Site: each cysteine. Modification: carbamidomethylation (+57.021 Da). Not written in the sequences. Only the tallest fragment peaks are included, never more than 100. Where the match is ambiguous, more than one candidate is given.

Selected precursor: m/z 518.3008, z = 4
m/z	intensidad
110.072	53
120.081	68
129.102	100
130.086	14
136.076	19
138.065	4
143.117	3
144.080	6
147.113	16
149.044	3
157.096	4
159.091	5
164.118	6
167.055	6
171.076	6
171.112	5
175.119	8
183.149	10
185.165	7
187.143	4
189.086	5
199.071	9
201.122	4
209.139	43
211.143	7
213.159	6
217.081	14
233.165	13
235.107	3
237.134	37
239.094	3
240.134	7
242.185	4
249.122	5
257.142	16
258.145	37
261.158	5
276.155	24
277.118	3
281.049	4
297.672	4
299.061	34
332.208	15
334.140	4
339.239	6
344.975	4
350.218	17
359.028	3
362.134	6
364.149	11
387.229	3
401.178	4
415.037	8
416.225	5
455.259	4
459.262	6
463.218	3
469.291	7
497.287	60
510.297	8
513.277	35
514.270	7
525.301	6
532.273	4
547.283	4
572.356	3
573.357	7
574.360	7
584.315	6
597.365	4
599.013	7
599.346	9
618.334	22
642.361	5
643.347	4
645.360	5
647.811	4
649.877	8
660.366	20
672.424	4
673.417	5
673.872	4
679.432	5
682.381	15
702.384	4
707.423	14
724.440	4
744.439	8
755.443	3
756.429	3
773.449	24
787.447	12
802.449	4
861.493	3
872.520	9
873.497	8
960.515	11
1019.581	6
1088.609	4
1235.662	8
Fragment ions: 147.11 [y1 +K] | 276.16 [y2 +E] | 547.28 [y4 +RD] | 660.37 [y5 +L] | 773.45 [y6 +I] | 387.23 [y6²⁺] | 872.52 [y7 +V] | 1019.58 [y8 +F] | 510.30 [y8²⁺] | 1235.66 [y10 +SE] | 618.33 [y10²⁺] | 682.38 [y11²⁺ +K] | 455.26 [y11³⁺] | 787.45 [y13²⁺ +PL] | 525.30 [y13³⁺] | 237.13 [b2 +HV] | 350.22 [b3 +L] | 497.29 [b4 +F] | 297.67 [b5²⁺ +P] | 707.42 [b6 +L] | 599.01 [b15³⁺] | 129.10 [y1-H2O] | 130.09 [y1-NH3] | 258.15 [y2-H2O] | 642.36 [y5-H2O] | 755.44 [y6-H2O] | 756.43 [y6-NH3] | 673.87 [y11-NH3²⁺] | 332.21 [b3-H2O] | 209.14 [a2] | 469.29 [a4] | 679.43 [a6] | 183.15 [internal-PL-CO] | 185.17 [internal-VL-CO] | 189.09 [internal-SE-CO] | 199.07 [internal-SE-H2O] | 211.14 [internal-PL] | 213.16 [internal-VL] | 217.08 [internal-SE] | 233.17 [internal-LF-CO] | 242.19 [internal-LK] | 249.12 [internal-EF-CO] | 261.16 [internal-LF] | 277.12 [internal-EF] | 339.24 [internal-PLK] | 364.15 [internal-SEF] | 401.18 [internal-RDE] | 463.22 [internal-SEFV] | 702.38 [internal-PLKSEF] | 110.07 [immonium H] | 120.08 [immonium F] | 599.35 [b15³⁺ iso1]
First choice: HVLFPLKSEFVILRDEK
Match confidence: 0.99
Runners-up: none in contention
Monoisotopic mass: 2069.1673 Da
Mass error: +3.3 ppm
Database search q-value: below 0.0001
Protein match: Tyrosine--tRNA ligase, cytoplasmic (YARS1, P54577)
Protein positions: 266-282
Taxon: Homo sapiens
Precursor neutral mass: 2069.174 Da
Stretches of unproven order: H1-V2, S8-E9, R14-D15

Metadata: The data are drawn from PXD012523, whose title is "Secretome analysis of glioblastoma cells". This sample is of Homo sapiens origin. The sample: strain: LN308 glioblastoma cell line; material: conditioned medium (secretome); medium: serum-free DMEM; extract: ethanol-precipitated proteins, tryptic digest. The proteins were cleaved with trypsin. Setup: Q Exactive, HCD.